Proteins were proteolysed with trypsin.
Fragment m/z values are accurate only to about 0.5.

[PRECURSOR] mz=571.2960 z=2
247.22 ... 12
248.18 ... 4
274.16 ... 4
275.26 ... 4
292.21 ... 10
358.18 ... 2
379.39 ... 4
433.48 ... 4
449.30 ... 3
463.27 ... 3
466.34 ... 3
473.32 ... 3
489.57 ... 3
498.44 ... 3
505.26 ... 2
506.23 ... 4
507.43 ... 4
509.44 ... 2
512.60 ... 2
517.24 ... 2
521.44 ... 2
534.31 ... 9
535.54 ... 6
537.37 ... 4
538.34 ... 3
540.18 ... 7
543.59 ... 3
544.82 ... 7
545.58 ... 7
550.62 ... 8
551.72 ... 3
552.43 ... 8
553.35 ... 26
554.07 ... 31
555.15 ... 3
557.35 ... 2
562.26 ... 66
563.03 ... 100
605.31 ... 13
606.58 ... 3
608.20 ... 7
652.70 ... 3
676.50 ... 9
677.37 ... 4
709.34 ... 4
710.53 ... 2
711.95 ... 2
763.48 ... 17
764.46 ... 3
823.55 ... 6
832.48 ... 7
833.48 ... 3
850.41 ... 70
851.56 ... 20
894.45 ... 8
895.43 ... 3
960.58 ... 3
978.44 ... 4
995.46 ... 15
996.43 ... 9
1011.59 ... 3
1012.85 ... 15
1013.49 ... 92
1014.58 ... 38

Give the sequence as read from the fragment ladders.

The neutral mass is 1140.577 Da for the 2+ precursor at m/z 571.2960.

Starting from water plus a proton (19.018), the y series reads from the C-terminus:
y2 248.18: +229.16 = perhaps D + N, or K/Q + T (order unknown)
y? 534.31: +286.13 = a gap (residues unknown)
y? 605.31: +71.00 = A
y? 676.50: +71.19 = A
y? 763.48: +86.98 = S
y? 850.41: +86.93 = S
y? 1013.49: +163.08 = Y
Step from the final y ion to the whole peptide (MH+): 128.09 = K/Q

The b series is read from the N-terminus and starts from a proton (1.007):
b2 292.21: +291.20 = perhaps K/Q + Y (order unknown)
b4 466.34: +174.13 = perhaps A + C, or S + S (order unknown)
b5 537.37: +71.03 = A
b7 709.34: +171.97 = perhaps A + T, or D + G (order unknown)
b9 894.45: +185.11 = perhaps A + N, or G + K/Q (order unknown)
b10 995.46: +101.01 = T
Last b -> MH+ - H2O (whole peptide): 128.11 = K/Q

Between the cleavages of b 709.34 and y 534.31, by the precursor mass: 101.06 = T

Result: (K/Q)YSSAAT[gap 185.11]T(K/Q), incomplete where a mass is shown.

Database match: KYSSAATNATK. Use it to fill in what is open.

The gap of 185.11 is NA, calculated 185.080.
The peptide's calculated mass is 1140.578 Da.

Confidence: 0.99
Matched peaks: 1013.49: y10, 850.41: y9, 562.26: prec-H2O^2+, 1014.58: y10 isotope, 851.56: y9 isotope, 763.48: y8, 995.46: b10, 605.31: y6, 292.21: b2, 534.31: y5, 676.50: y7, 894.45: b9, 832.48: y9-H2O, 978.44: b10-NH3, 275.26: b2-NH3, 537.37: b5, 677.37: y7 isotope, 274.16: b2-H2O, 709.34: b7, 248.18: y2, 764.46: y8 isotope, 895.43: b9 isotope, 449.30: b4-NH3, 466.34: b4, 517.24: y5-NH3, 710.53: b7 isotope